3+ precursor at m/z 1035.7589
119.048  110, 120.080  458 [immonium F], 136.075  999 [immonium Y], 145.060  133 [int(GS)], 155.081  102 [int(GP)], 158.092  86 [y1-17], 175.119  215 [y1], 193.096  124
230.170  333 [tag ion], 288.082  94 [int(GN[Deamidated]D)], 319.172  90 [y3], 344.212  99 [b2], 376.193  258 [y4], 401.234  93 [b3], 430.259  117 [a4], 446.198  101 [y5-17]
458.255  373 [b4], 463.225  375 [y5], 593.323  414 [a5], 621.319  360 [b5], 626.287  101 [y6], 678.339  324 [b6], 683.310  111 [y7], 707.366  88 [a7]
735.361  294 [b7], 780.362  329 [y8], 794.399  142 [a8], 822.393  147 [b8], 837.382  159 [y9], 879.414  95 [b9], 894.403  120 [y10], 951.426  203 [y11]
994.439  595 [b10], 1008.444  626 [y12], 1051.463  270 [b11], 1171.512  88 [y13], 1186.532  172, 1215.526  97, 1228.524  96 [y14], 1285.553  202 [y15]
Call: [TMT6plex]-GGGGYGGSGDGYN[Deamidated]GFGN[Deamidated]DGGYGGGGPGYSGGSR, leaning; alternatively [TMT6plex]-GGGGYGGSGDGYN[Deamidated]GFGNDGGYGGGGPGYSGGSR via the M+1 peak, doubtful
A deamidated peptide is hard to tell from a heavier isotope of the unmodified one.
Species: Homo sapiens
Measured neutral mass: 3104.255 Da

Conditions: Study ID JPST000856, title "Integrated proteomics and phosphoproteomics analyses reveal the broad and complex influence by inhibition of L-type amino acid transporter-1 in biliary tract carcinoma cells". Taxon: Homo sapiens. Digestion protease: trypsin. Data acquired on Q Exactive.